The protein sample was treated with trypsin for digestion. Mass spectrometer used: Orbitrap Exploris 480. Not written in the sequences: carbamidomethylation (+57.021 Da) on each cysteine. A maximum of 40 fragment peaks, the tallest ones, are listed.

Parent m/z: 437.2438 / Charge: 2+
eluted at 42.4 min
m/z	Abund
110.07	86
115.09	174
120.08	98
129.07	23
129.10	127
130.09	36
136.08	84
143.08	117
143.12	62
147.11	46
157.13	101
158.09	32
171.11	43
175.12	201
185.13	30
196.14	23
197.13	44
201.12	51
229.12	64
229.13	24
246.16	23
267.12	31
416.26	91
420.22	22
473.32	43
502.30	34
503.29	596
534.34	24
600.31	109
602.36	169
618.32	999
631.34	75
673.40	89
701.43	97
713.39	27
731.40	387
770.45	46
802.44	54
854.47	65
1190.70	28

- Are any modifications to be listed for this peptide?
  None.

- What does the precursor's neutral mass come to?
  872.473 Da; that is (m/z − 1.00728) times 2.

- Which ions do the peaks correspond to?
  115.09  a2
143.08  b2
143.12  int(GI-28)
157.13  int(AI-28)
158.09  y1-17
171.11  int(GI)
175.12  y1
185.13  int(AI)
201.12  int(ID-28)
229.12  int(ID)
229.13  y2-17
246.16  y2
416.26  y4
503.29  y5
600.31  y6-18
618.32  y6
713.39  y7-18
731.40  y7
802.44  y8

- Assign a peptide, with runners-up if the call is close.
  * AAIDSGIAR (0.99)